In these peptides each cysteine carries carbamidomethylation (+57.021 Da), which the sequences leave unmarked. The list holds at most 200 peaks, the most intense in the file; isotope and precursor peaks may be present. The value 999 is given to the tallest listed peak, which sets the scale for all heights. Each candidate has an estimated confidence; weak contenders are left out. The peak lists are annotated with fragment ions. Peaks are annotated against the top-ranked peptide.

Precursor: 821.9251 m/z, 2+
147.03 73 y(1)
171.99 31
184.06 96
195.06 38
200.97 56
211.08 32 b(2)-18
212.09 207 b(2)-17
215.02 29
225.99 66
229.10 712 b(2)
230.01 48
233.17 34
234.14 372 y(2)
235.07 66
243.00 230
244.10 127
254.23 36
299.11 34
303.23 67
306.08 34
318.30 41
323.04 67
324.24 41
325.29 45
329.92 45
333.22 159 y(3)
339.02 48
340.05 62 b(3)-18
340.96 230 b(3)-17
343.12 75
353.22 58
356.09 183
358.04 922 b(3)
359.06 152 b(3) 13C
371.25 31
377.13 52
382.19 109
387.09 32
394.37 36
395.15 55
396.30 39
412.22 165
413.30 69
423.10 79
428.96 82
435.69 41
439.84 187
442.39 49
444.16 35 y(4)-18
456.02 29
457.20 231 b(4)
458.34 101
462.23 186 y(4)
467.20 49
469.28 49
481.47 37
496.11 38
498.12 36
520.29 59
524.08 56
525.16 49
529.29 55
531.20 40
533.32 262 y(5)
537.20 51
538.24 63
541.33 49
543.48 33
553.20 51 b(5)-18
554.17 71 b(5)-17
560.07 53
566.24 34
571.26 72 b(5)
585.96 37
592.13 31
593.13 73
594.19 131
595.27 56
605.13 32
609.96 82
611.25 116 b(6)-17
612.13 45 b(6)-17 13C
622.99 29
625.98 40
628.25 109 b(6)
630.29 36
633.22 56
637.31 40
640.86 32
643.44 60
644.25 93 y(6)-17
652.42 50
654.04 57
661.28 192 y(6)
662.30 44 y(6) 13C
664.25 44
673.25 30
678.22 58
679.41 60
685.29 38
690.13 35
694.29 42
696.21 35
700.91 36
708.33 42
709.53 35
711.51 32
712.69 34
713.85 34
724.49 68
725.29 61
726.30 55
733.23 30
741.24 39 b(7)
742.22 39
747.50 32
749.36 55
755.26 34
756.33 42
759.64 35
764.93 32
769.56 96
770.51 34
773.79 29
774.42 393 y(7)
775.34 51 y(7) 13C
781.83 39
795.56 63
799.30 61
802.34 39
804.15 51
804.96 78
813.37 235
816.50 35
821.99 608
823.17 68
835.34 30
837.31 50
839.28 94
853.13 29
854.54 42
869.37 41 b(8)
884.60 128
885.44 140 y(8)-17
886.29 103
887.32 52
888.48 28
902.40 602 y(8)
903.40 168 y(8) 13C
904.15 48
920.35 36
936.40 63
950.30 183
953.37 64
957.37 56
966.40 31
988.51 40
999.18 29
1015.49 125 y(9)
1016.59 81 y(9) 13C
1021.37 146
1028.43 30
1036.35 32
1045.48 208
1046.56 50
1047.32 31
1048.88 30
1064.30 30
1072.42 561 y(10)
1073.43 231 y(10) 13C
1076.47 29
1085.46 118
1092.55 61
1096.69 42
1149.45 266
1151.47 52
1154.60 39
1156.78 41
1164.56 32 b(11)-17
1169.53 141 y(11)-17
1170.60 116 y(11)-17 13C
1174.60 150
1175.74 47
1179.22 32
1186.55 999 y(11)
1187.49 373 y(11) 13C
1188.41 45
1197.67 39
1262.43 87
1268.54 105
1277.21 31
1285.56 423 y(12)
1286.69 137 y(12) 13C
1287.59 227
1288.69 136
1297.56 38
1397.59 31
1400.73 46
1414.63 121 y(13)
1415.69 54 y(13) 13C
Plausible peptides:
#1 NNEVNGIQLQAEVSK - 0.99
Chemical formula: C68H115N21O26 | Precursor mass error: +2.1 ppm | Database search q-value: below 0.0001 | Protein: Lipoprotein (HMPREF0389_00927, D6GQF2) | Position in protein: 34-48 | Precursor neutral mass: 1641.836 Da

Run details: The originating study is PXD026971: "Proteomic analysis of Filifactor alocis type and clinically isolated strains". The sample originates from Filifactor alocis. Experimental condition: material: cells; medium: fastidious anaerobe agar; time: 3 days; extract: tryptic digest (PreOmics iST). Peptides were generated by digestion with trypsin. Instrument: Orbitrap Fusion (fragmentation by HCD). Expect fragment mass errors of up to 0.5 m/z.